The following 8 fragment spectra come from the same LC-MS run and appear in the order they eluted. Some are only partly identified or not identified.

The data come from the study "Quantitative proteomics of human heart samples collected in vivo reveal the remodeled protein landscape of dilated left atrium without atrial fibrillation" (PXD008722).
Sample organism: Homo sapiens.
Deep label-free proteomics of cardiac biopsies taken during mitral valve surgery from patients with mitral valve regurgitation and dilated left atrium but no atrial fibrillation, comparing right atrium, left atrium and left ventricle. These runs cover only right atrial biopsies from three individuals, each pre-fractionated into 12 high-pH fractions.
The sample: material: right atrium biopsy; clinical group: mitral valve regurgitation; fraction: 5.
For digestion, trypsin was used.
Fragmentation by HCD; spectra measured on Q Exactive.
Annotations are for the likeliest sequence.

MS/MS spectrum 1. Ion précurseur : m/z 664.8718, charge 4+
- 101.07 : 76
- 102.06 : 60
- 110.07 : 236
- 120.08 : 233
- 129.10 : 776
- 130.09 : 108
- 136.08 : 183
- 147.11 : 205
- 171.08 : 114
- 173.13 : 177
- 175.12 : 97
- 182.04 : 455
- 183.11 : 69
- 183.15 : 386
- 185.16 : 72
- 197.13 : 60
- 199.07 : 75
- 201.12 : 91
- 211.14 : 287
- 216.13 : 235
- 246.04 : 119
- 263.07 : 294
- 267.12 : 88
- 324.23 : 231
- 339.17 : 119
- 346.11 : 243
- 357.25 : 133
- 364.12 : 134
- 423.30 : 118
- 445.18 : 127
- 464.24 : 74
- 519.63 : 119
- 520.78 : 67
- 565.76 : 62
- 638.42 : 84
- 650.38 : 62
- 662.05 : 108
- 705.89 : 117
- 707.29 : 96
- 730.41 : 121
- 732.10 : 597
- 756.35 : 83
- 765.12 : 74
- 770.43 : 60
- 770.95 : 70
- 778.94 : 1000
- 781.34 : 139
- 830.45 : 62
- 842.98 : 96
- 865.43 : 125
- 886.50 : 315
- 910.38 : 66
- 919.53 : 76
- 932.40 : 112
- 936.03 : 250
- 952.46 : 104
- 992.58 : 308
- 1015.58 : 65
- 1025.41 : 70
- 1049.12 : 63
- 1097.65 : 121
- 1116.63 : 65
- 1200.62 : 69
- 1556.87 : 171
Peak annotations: y1 = 147.11 | y3 = 357.25 | y7 = 830.45 | y9 = 1015.58 | y10 = 1116.63 | y13^2+ = 730.41 | y14 = 1556.87 | y14^2+ = 778.94 | y14^3+ = 519.63 | y15^2+ = 842.98 | y16^2+ = 886.50 | y17^2+ = 936.03 | y18^2+ = 992.58 | y18^3+ = 662.05 | y19^2+ = 1049.12 | y20^2+ = 1097.65 | y20^3+ = 732.10 | y21^3+ = 765.12 | b2 = 263.07 | b3 = 364.12 | y1-H2O = 129.10 | y1-NH3 = 130.09 | b2-CH4SO = 199.07 | b3-H2O = 346.11 | b4-H2O = 445.18 | int TV-CO = 173.13 | int TV-H2O = 183.11 | int PI-CO = 183.15 | int VP = 197.13 | int TV = 201.12 | int PI = 211.14 | int SK = 216.13 | int PIL = 324.23 | int VPIL = 423.30 | int PILVSK = 638.42 | imm(E) = 102.06 | imm(F) = 120.08
Top candidate: DM(ox)TVPILVSKPPVFTGKDKTEPIK (prob. 99%)
Modifications: oxidation on M2
Error: +0.9 ppm
Taxon: Homo sapiens
Order not shown by the fragments: D1-M2, P12-F14, G16-K17, D18-E21, P22-I23

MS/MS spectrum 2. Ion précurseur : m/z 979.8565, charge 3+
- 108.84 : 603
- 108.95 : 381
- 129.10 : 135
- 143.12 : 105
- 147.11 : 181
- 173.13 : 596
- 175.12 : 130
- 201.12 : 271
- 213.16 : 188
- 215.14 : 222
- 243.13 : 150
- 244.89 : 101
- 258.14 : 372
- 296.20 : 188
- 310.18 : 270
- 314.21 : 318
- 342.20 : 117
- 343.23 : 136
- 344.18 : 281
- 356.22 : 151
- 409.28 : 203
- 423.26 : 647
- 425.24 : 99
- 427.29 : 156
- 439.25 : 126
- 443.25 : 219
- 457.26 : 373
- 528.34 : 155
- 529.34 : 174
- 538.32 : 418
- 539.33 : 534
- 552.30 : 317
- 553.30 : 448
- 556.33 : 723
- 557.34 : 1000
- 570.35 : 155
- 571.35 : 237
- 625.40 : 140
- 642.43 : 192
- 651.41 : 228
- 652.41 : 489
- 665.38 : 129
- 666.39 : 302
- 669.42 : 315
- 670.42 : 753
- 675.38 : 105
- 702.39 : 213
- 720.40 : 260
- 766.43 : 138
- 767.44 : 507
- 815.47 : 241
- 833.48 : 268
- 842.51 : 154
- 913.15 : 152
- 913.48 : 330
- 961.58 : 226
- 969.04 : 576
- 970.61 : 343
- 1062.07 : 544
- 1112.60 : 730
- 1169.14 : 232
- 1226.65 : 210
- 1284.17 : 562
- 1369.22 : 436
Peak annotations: y1 = 175.12 | y7 = 842.51 | y8 = 970.61 | y16^2+ = 969.04 | y18^2+ = 1062.07 | y19^2+ = 1112.60 | y20^2+ = 1169.14 | y21^2+ = 1226.65 | y22^2+ = 1284.17 | y24^2+ = 1369.22 | y24^3+ = 913.15 | b2 = 201.12 | b3 = 258.14 | a2 = 173.13 | int TVI-H2O = 296.20 | int TVI = 314.21 | int ETVI = 443.25 | y24^3+ M+1 = 913.48
Top candidate: TVGIDDLTGEPLIQREDDKPETVIKR (prob. 90%)
Modifications: none
Error: +0.7 ppm
Taxon: Homo sapiens
Order not shown by the fragments: T1-V2, G9-E10, P11-D18, P20-K25

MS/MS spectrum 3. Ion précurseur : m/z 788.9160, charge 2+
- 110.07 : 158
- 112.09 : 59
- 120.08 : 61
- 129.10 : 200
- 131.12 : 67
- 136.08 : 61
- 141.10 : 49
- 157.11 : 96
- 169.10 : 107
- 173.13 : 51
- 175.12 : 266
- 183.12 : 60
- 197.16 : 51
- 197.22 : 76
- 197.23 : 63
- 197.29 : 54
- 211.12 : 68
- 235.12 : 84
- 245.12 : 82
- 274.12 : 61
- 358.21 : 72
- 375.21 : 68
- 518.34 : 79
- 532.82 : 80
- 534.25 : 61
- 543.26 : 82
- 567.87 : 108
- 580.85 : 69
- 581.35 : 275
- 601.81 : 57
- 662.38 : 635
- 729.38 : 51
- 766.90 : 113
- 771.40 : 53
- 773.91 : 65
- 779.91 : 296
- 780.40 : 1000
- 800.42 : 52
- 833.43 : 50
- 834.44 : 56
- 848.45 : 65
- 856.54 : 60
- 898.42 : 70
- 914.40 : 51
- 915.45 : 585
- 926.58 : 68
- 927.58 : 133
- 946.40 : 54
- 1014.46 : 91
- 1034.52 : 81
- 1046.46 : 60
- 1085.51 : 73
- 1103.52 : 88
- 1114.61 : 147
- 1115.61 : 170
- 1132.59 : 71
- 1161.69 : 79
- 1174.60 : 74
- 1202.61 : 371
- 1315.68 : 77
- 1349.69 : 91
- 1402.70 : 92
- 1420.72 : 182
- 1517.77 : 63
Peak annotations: y1 = 175.12 | y6 = 662.38 | y8 = 848.45 | y9 = 1034.52 | y12 = 1349.69 | y13 = 1420.72 | b3 = 375.21 | b6 = 729.38 | b7 = 800.42 | b8 = 915.45 | b10 = 1103.52 | b12 = 1315.68 | b13 = 1402.70 | y1-H2O = 157.11 | y2-NH3 = 245.12 | y3-NH3 = 358.21 | b2-NH3 = 211.12 | b8-NH3 = 898.42 | b10-H2O = 1085.51 | b10-H2O^2+ = 543.26 | prec-H2O^2+ = 779.91 | prec-NH3^2+ = 780.40 | int PA-CO = 141.10 | int PA = 169.10 | imm(R-NH3) = 112.09 | imm(F) = 120.08
Top candidate: RAFPAWADTSVLSR (prob. 99%)
Modifications: none
Error: +1.1 ppm
Taxon: Homo sapiens
Order not shown by the fragments: P4-A5, T9-S10, V11-L12

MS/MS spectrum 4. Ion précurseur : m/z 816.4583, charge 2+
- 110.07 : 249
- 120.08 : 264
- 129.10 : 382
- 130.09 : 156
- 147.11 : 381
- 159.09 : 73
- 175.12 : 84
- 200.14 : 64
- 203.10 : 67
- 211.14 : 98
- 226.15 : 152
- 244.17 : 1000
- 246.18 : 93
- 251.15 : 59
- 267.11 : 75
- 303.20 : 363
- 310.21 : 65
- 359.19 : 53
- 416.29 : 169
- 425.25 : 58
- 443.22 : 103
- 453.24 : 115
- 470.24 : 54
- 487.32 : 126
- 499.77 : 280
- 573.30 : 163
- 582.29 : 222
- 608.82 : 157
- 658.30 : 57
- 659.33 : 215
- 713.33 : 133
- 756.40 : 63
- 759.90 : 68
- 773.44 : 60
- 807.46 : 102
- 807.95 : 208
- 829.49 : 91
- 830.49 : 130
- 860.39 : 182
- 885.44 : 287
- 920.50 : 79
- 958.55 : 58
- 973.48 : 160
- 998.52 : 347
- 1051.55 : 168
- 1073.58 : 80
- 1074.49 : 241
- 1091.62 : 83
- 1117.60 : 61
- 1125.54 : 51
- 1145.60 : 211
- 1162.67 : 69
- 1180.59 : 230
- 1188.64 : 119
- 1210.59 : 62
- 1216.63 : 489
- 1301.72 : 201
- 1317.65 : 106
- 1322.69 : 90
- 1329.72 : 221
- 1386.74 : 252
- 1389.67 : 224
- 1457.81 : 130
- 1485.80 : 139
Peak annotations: y1 = 147.11 | y2 = 246.18 | y3 = 303.20 | y4 = 416.29 | y5 = 487.32 | b7 = 756.40 | b8 = 885.44 | b8^2+ = 443.22 | b9 = 998.52 | b9^2+ = 499.77 | b10 = 1145.60 | b10^2+ = 573.30 | b11 = 1216.63 | b11^2+ = 608.82 | b12 = 1329.72 | b13 = 1386.74 | b14 = 1485.80 | y1-H2O = 129.10 | y1-NH3 = 130.09 | y9-NH3 = 958.55 | a2 = 200.14 | a10 = 1117.60 | a11 = 1188.64 | a12 = 1301.72 | a14 = 1457.81 | prec-H2O^2+ = 807.46 | prec-NH3^2+ = 807.95 | imm(F) = 120.08
Top candidate: NLRESGVELFAIGVK (prob. 99%)
Modifications: none
Error: -1.4 ppm
Taxon: Homo sapiens
Order not shown by the fragments: N1-V7
Probable second peptide in the scan: TTIHEMFLSTLDPK, charge 2, m/z 816.92; its peaks: b2 = 203.10 | y2 = 244.17 | y3 = 359.19 | b4 = 453.24 | b5 = 582.29 | b6 = 713.33 | y7 = 773.44 | b7 = 860.39 | y8 = 920.50 | b8 = 973.48 | y9 = 1051.55 | y10 = 1180.59 | y11 = 1317.65 | b12 = 1389.67

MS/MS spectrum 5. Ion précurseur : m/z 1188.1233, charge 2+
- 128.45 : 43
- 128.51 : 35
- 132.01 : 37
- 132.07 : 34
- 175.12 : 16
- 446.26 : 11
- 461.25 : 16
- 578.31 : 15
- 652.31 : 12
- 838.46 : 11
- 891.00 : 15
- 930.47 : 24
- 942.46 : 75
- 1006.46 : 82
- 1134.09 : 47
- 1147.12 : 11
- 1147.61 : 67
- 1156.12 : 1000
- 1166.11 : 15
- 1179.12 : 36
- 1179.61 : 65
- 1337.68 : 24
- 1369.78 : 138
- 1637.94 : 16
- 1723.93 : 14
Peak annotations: y1 = 175.12 | y5 = 652.31 | y9 = 1006.46 | b12 = 1369.78 | b16 = 1723.93 | y9-CH4SO = 942.46 | prec-CH4SO^2+ = 1156.12 | prec-H2O^2+ = 1179.12 | prec-NH3^2+ = 1179.61
Top candidate: RIGQPTLLLYVDAGPETM(ox)TQR (prob. 60%)

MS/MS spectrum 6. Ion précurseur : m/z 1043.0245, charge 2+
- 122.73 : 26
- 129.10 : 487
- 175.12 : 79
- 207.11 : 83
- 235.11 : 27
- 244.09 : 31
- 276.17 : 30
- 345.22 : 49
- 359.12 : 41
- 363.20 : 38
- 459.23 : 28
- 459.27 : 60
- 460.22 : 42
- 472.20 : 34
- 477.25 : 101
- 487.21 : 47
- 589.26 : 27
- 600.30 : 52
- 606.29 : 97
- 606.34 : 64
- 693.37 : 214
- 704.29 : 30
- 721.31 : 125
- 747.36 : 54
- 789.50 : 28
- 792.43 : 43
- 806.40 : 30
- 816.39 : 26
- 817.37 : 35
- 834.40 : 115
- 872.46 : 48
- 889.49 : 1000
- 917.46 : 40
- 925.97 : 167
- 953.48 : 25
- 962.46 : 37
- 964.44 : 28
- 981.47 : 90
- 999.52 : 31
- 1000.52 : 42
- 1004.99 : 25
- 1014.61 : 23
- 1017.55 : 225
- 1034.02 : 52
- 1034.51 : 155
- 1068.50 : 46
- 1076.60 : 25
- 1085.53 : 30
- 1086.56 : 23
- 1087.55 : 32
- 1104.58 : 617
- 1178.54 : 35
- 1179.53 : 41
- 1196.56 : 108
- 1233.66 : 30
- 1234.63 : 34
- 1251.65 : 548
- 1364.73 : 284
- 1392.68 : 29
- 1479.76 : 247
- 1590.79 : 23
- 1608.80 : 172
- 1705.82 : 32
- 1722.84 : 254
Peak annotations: y1 = 175.12 | y3 = 345.22 | y4 = 459.27 | y5 = 606.34 | y6 = 693.37 | y7 = 792.43 | y8 = 889.49 | y9 = 1017.55 | y10 = 1104.58 | y11 = 1251.65 | y12 = 1364.73 | y13 = 1479.76 | y14 = 1608.80 | y15 = 1722.84 | y16^2+ = 925.97 | b2 = 235.11 | b3 = 363.20 | b4 = 477.25 | b5 = 606.29 | b6 = 721.31 | b7 = 834.40 | b8 = 981.47 | b9 = 1068.50 | b10 = 1196.56 | b12 = 1392.68 | y8-NH3 = 872.46 | y9-NH3 = 1000.52 | y10-H2O = 1086.56 | y10-NH3 = 1087.55 | y11-NH3 = 1234.63 | y14-H2O = 1590.79 | y15-NH3 = 1705.82 | y16-NH3^2+ = 917.46 | b4-H2O = 459.23 | b4-NH3 = 460.22 | b5-NH3 = 589.26 | b6-NH3 = 704.29 | b7-H2O = 816.39 | b7-NH3 = 817.37 | b8-NH3 = 964.44 | b10-H2O = 1178.54 | b10-NH3 = 1179.53 | a2 = 207.11 | a7 = 806.40 | a8 = 953.48 | prec-H2O^2+ = 1034.02 | prec-NH3^2+ = 1034.51 | int NE = 244.09 | int FK = 276.17 | int NED = 359.12 | int NEDL = 472.20 | int KNED = 487.21
Top candidate: SFKNEDLFSQPVSFNGLR (prob. 99%)
Modifications: none
Error: +0.8 ppm
Taxon: Homo sapiens
Order not shown by the fragments: S1-F2, G16-L17

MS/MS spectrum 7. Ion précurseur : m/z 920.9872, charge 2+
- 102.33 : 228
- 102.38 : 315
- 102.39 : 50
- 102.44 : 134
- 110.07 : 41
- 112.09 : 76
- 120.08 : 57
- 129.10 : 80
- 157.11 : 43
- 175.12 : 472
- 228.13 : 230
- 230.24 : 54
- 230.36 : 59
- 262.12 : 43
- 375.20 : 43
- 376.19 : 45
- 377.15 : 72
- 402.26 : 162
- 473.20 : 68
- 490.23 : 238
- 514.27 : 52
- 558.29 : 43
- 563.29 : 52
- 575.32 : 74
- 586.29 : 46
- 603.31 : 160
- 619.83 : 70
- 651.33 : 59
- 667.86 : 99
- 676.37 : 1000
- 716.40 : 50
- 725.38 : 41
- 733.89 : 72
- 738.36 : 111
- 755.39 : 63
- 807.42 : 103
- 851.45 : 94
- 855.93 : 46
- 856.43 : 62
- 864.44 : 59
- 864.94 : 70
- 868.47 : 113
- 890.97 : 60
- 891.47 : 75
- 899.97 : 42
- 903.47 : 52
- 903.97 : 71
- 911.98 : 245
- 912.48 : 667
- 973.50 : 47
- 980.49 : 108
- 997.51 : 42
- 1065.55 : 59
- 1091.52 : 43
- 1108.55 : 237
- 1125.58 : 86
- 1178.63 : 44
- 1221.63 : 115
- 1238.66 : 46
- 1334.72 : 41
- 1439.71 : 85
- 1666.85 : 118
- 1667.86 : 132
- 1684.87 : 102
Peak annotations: y1 = 175.12 | y3 = 402.26 | y6 = 755.39 | y7 = 868.47 | y8 = 997.51 | y9 = 1125.58 | y9^2+ = 563.29 | y10 = 1238.66 | y10^2+ = 619.83 | y11^2+ = 676.37 | y12^2+ = 733.89 | y13^2+ = 807.42 | y14^2+ = 864.44 | b2 = 228.13 | b3 = 375.20 | b4 = 490.23 | b5 = 603.31 | b6 = 716.40 | b8 = 973.50 | b12 = 1439.71 | b14 = 1666.85 | y1-H2O = 157.11 | y4-NH3 = 514.27 | y5-NH3 = 651.33 | y6-NH3 = 738.36 | y7-NH3 = 851.45 | y8-NH3 = 980.49 | y9-NH3 = 1108.55 | y10-NH3 = 1221.63 | y11-NH3 = 1334.72 | y11-NH3^2+ = 667.86 | y12-NH3^2+ = 725.38 | y14-NH3^2+ = 855.93 | b4-NH3 = 473.20 | b5-NH3 = 586.29 | a5 = 575.32 | prec-H2O^2+ = 911.98 | prec-NH3^2+ = 912.48 | int NF = 262.12 | int FDL = 376.19 | int NFD = 377.15 | imm(H) = 110.07 | imm(R-NH3) = 112.09 | imm(F) = 120.08 | y14-NH3^2+ M+1 = 856.43 | y14^2+ M+1 = 864.94 | b14 M+1 = 1667.86
Top candidate: LNFDLIQELSHEARR (prob. 99%)
Modifications: none
Error: +0.4 ppm
Taxon: Homo sapiens
Order not shown by the fragments: S10-E12, A13-R14

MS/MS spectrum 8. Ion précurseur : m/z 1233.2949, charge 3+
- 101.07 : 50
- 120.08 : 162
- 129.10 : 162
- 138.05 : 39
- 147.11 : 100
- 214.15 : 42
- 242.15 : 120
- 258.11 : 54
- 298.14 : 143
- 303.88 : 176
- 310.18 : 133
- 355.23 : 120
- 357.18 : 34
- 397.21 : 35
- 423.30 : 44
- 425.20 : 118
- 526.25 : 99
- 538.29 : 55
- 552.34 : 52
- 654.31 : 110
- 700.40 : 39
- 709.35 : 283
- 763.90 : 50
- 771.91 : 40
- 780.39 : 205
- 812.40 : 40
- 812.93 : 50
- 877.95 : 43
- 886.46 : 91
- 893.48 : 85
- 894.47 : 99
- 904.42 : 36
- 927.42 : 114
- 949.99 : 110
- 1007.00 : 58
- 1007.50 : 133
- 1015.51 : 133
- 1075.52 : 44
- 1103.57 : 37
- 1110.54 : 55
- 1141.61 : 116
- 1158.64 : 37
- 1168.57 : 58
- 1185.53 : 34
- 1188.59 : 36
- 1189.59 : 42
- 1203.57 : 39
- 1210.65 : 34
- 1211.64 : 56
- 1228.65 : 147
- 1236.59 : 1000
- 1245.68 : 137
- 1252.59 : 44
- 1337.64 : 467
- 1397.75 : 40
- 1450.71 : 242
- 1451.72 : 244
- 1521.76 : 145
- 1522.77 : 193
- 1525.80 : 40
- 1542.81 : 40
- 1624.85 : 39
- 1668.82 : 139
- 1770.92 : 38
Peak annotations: y1 = 147.11 | y2 = 310.18 | y3 = 425.20 | y4 = 538.29 | y6 = 709.35 | y7 = 780.39 | y8 = 893.48 | y11 = 1236.59 | y12 = 1337.64 | y13 = 1450.71 | y14 = 1521.76 | y15 = 1668.82 | b2 = 242.15 | b3 = 355.23 | b10 = 1158.64 | b11 = 1245.68 | b14 = 1542.81 | b14^2+ = 771.91 | b16 = 1770.92 | b17^2+ = 949.99 | b18^2+ = 1015.51 | y1-H2O = 129.10 | b5-NH3 = 552.34 | b10-NH3 = 1141.61 | b11-NH3 = 1228.65 | b15-NH3 = 1624.85 | b15-NH3^2+ = 812.93 | b18-NH3^2+ = 1007.00 | a1 = 101.07 | a2 = 214.15 | int EQ = 258.11 | int PAE = 298.14 | int VEQ = 357.18 | int PAEV = 397.21 | int PAEVE = 526.25 | int PAEVEQ = 654.31 | imm(F) = 120.08 | b18-NH3^2+ M+1 = 1007.50 | y13 M+1 = 1451.72 | y14 M+1 = 1522.77
Top candidate: QLLLTQADKFSPAEVEQMFALTPMDLAGNIDYK (prob. 99%)
Modifications: none
Error: +5.7 ppm
Taxon: Homo sapiens
Order not shown by the fragments: Q1-L2, L4-F10, P12-E14, V15-E16, P23-D25, G28-N29